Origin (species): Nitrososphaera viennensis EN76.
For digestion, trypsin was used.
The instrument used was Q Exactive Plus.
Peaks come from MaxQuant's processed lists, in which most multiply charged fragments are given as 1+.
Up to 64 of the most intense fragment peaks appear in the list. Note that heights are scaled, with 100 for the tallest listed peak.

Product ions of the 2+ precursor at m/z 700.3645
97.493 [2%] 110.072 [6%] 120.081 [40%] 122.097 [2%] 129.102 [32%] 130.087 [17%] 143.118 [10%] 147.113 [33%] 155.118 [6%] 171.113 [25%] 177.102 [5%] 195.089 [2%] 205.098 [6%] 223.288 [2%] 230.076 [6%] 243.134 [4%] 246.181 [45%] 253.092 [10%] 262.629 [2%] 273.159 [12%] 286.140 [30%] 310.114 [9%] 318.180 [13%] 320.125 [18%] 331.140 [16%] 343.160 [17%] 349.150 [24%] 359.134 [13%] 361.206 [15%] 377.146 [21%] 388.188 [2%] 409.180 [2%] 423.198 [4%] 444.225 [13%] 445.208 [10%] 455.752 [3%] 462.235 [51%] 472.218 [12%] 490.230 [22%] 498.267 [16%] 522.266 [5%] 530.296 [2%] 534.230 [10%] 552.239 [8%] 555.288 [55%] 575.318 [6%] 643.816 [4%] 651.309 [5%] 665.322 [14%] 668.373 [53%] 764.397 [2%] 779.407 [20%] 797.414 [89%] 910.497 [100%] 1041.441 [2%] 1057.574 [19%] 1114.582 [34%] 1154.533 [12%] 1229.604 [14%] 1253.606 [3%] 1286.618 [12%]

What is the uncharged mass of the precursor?
That works out to 1398.714 Da: (m/z − 1.00728) × 2.

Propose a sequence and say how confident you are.
1. LGDGFIELGHDVK: 99%

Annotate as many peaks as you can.
imm(H) (110.072) | imm(F) (120.081) | y_1-H2O+ (129.102) | y_1-NH3+ (130.087) | a_2+ (143.118) | y_1+ (147.113) | b_2+ (171.113) | int(GF-CO) (177.102) | int(GH) (195.089) | int(GF) (205.098) | int(GDG) (230.076) | int(IE) (243.134) | y_2+ (246.181) | int(HD) (253.092) | b_3+ (286.140) | int(GHD) (310.114) | int(GFI) (318.180) | int(DGF) (320.125) | b_4+ (343.160) | y_3+ (361.206) | int(GDGF) (377.146) | int(GHDV) (409.180) | int(LGHD) (423.198) | y_8++ (455.752) | a_5+ (462.235) | b_5-H2O+ (472.218) | b_5+ (490.230) | y_4+ (498.267) | y_5+ (555.288) | y_12++ (643.816) | y_6+ (668.373) | y_7-H2O+ (779.407) | y_7+ (797.414) | y_8+ (910.497) | y_9+ (1057.574) | y_10+ (1114.582) | b_11+ (1154.533) | y_11+ (1229.604) | b_12+ (1253.606) | y_12+ (1286.618)